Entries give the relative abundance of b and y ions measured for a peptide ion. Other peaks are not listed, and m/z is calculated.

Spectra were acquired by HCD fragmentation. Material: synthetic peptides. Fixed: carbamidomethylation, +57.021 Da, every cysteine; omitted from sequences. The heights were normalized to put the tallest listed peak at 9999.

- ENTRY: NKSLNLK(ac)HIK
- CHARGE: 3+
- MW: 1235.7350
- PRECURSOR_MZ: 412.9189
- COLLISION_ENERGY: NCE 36
Mass | Intensity | Annotation
147.113 | 6899 | y1
199.132 | 1200 | y3++
243.145 | 3200 | b2
260.197 | 4799 | y2
330.177 | 2600 | b3
340.726 | 1300 | y5++
397.256 | 9999 | y3
397.748 | 800 | y6++
443.261 | 1899 | b4
454.290 | 500 | y7++
497.806 | 400 | y8++
557.304 | 800 | b5
561.853 | 400 | y9++
567.361 | 8700 | y4
670.388 | 1000 | b6
680.445 | 3100 | y5
794.488 | 3200 | y6
840.494 | 200 | b7
907.572 | 700 | y7
977.553 | 100 | b8
994.604 | 600 | y8
//

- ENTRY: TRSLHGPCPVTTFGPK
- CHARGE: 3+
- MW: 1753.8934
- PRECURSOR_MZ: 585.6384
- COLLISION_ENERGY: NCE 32
Mass | Intensity | Annotation
147.113 | 700 | y1
244.166 | 1400 | y2
258.156 | 100 | b2
298.169 | 1600 | b5++
301.187 | 1500 | y3
326.680 | 3000 | b6++
345.188 | 200 | b3
375.213 | 900 | y7++
423.740 | 800 | y8++
448.255 | 800 | y4
455.222 | 4699 | b8++
458.272 | 1300 | b4
503.755 | 600 | y9++
549.303 | 700 | y5
552.281 | 1100 | y10++
553.282 | 1400 | b10++
580.792 | 800 | y11++
595.331 | 5800 | b5
603.806 | 300 | b11++
649.322 | 400 | y12++
650.351 | 2400 | y6
652.353 | 3300 | b6
654.330 | 400 | b12++
749.405 | 1200 | b7
756.375 | 800 | b14++
846.472 | 9999 | y8
909.436 | 600 | b8
1006.489 | 1400 | b9
1103.555 | 700 | y10
1105.557 | 200 | b10
1160.577 | 600 | y11
//

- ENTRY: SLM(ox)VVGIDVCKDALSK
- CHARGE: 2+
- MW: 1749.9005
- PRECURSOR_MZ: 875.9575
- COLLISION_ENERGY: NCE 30
Mass | Intensity | Annotation
147.113 | 1200 | y1
201.123 | 2700 | b2
234.145 | 2300 | y2
347.229 | 500 | y3
348.159 | 6801 | b3
418.266 | 1600 | y4
447.227 | 5698 | b4
533.293 | 500 | y5
546.296 | 1600 | b5
603.317 | 700 | b6
652.848 | 1600 | y12++
702.382 | 400 | y13++
775.899 | 2099 | y14++
821.419 | 1200 | y7
920.487 | 1899 | y8
1035.514 | 3798 | y9
1148.598 | 1899 | y10
1205.620 | 9999 | y11
1304.688 | 3798 | y12
1403.756 | 1500 | y13
//

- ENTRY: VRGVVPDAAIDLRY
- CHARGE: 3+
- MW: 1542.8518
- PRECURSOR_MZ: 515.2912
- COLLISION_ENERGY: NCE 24
Mass | Intensity | Annotation
182.081 | 400 | y1
256.171 | 200 | b5++
304.698 | 300 | b6++
338.182 | 400 | y2
340.192 | 2900 | y5++
362.211 | 1000 | b7++
375.711 | 700 | y6++
397.730 | 6098 | b8++
411.229 | 400 | y7++
412.267 | 500 | b4
433.248 | 4199 | b9++
451.266 | 3501 | y3
489.790 | 400 | b10++
511.335 | 6298 | b5
517.269 | 3401 | y9++
547.304 | 200 | b11++
566.293 | 9999 | y4
566.803 | 100 | y10++
679.377 | 6098 | y5
681.896 | 800 | b13++
723.415 | 2700 | b7
750.414 | 2099 | y6
794.452 | 2900 | b8
821.452 | 700 | y7
865.489 | 3999 | b9
936.479 | 500 | y8
1033.531 | 200 | y9
//

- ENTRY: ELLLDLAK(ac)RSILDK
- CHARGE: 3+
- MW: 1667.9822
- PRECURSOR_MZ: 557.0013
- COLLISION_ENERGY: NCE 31
Mass | Intensity | Annotation
147.113 | 800 | y1
243.134 | 1100 | b2
262.140 | 1200 | y2
356.218 | 300 | b3
366.224 | 200 | y6++
375.224 | 600 | y3
451.277 | 400 | y7++
486.795 | 1400 | y8++
543.338 | 3300 | y9++
575.340 | 100 | y5
600.851 | 9999 | y10++
657.393 | 9101 | y11++
713.935 | 5698 | y12++
731.441 | 200 | y6
770.477 | 200 | y13++
901.547 | 300 | y7
972.584 | 500 | y8
1085.668 | 200 | y9
1200.695 | 300 | y10
//

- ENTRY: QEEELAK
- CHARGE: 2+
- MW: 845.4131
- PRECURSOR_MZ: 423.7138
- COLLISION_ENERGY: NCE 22
Mass | Intensity | Annotation
147.113 | 3601 | y1
218.150 | 7699 | y2
258.108 | 1400 | b2
331.234 | 5800 | y3
460.277 | 4799 | y4
589.319 | 9999 | y5
700.315 | 500 | b6
718.362 | 700 | y6
//

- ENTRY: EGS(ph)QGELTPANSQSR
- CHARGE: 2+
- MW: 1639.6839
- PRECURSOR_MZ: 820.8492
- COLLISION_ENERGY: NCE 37
Mass | Intensity | Annotation
175.119 | 400 | y1
187.071 | 200 | b2
262.151 | 300 | y2
380.191 | 200 | y7++
390.210 | 200 | y3
477.242 | 600 | y4
591.284 | 600 | y5
662.322 | 500 | y6
759.374 | 9999 | y7
860.422 | 3200 | y8
973.506 | 2600 | y9
1102.549 | 900 | y10
1159.570 | 1500 | y11
//

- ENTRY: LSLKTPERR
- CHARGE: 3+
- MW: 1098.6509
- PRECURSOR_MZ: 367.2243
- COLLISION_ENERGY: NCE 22
Mass | Intensity | Annotation
166.114 | 400 | y2++
175.119 | 200 | y1
201.123 | 900 | b2
279.161 | 100 | y4++
329.685 | 600 | y5++
331.220 | 400 | y2
393.733 | 1999 | y6++
450.275 | 5600 | y7++
493.791 | 9999 | y8++
557.315 | 100 | y4
//

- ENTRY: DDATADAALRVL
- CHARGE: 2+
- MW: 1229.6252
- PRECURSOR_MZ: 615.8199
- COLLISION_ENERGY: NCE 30
Mass | Intensity | Annotation
132.102 | 353 | y1
231.061 | 5649 | b2
231.170 | 941 | y2
302.098 | 4587 | b3
387.271 | 2824 | y3
403.146 | 3059 | b4
474.183 | 588 | b5
500.355 | 2588 | y4
571.393 | 3999 | y5
589.210 | 471 | b6
642.430 | 5527 | y6
731.284 | 235 | b8
757.457 | 8822 | y7
828.494 | 8588 | y8
929.541 | 9999 | y9
1000.469 | 706 | b10
1000.579 | 823 | y10
1099.538 | 471 | b11
//

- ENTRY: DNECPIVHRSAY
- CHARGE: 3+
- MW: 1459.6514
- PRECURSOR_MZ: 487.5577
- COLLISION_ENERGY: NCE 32
Mass | Intensity | Annotation
182.081 | 1899 | y1
230.077 | 2300 | b2
253.118 | 200 | y2
317.159 | 600 | y5++
359.120 | 1200 | b3
366.693 | 800 | y6++
423.235 | 700 | y7++
471.761 | 9999 | y8++
496.251 | 1400 | y4
551.777 | 1800 | y9++
616.298 | 600 | y10++
633.310 | 5200 | y5
732.379 | 5497 | y6
845.463 | 1300 | y7
942.516 | 2700 | y8
//

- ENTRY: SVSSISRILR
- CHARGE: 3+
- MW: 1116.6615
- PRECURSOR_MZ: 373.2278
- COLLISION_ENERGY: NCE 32
Mass | Intensity | Annotation
175.119 | 1200 | y1
187.108 | 600 | b2
288.203 | 200 | y2
322.714 | 100 | y5++
379.256 | 200 | y6++
401.287 | 300 | y3
422.772 | 800 | y7++
466.288 | 9999 | y8++
515.822 | 400 | y9++
//

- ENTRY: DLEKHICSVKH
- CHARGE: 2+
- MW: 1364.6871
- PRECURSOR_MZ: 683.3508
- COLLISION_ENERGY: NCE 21
Mass | Intensity | Annotation
156.077 | 9999 | y1
229.118 | 400 | b2
284.172 | 1100 | y2
358.161 | 700 | b3
383.240 | 300 | y3
470.272 | 400 | y4
486.256 | 400 | b4
504.774 | 1200 | y8++
541.769 | 400 | b9++
569.295 | 1300 | y9++
605.816 | 2900 | b10++
623.315 | 300 | b5
625.837 | 2400 | y10++
630.303 | 1200 | y5
736.399 | 900 | b6
743.387 | 600 | y6
880.446 | 2500 | y7
896.429 | 500 | b7
1008.541 | 300 | y8
1082.530 | 2099 | b9
1210.625 | 6201 | b10
//

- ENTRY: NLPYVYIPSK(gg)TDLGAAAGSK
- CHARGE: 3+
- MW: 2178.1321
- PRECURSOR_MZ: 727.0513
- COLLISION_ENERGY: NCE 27
Mass | Intensity | Annotation
147.113 | 400 | y1
228.134 | 3501 | b2
291.166 | 400 | y3
325.187 | 700 | b3
362.203 | 400 | y4
433.241 | 500 | y5
504.278 | 200 | y6
561.299 | 1800 | y7
566.801 | 300 | y11++
610.318 | 300 | y12++
645.348 | 1000 | b10++
658.844 | 9999 | y13++
674.383 | 1200 | y8
715.386 | 1999 | y14++
750.382 | 300 | b6
789.410 | 1300 | y9
796.918 | 1400 | y15++
846.452 | 1899 | y16++
890.458 | 1800 | y10
927.983 | 600 | y17++
976.510 | 8300 | y18++
1219.628 | 200 | y12
1316.680 | 6601 | y13
1429.765 | 600 | y14
1592.828 | 500 | y15
//